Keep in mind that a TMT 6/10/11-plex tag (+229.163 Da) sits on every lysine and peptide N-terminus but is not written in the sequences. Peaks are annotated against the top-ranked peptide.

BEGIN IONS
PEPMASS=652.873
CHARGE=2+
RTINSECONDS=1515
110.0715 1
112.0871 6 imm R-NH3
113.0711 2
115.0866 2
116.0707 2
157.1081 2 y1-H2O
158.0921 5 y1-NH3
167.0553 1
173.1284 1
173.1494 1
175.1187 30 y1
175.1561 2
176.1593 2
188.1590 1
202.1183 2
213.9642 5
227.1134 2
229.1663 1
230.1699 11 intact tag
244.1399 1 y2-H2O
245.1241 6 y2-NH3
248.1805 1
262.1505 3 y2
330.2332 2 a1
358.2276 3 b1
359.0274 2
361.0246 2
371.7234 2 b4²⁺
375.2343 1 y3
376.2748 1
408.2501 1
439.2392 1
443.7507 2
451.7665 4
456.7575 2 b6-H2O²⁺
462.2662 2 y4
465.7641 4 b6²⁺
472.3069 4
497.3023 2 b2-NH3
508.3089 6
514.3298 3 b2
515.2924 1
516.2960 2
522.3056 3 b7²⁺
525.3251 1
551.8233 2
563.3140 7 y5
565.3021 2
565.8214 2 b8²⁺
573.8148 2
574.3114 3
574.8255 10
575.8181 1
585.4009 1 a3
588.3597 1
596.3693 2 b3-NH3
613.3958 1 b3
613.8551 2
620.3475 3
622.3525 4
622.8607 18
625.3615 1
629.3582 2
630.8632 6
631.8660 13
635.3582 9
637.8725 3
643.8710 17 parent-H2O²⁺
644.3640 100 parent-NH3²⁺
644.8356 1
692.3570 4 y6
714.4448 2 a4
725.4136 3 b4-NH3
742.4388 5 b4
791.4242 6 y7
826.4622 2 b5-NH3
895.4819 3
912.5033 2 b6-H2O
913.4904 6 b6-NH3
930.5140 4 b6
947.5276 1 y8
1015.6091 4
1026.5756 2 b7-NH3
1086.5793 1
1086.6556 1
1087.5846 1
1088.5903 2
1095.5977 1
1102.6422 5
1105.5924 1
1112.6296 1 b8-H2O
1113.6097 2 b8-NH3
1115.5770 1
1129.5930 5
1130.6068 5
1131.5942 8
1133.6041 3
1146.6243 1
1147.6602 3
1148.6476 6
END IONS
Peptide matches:
#1 QRVETSISR - almost certain
Mods: only the fixed ones
Formula: C51[13C]4H98N17[15N]O18
Backbone bonds with an ion: 8 of 8
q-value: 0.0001
From protein: C4a anaphylatoxin (LOC100059239, A0A9L0R7H5)
Residues: 1166-1174
Protein's organism: Equus caballus
Measured neutral mass: 1303.731 Da
Order taken from the database: none

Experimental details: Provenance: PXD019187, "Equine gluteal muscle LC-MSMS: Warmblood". The biological material was derived from Equus caballus. Recorded for this sample: strain: Warmblood; material: gluteus medius muscle; mixed groups: myofibrillar myopathy and control horses in one TMT10 set; extract: RIPA buffer protein extract, tryptic peptides. Protease: trypsin. Acquisition instrument: Q Exactive HF.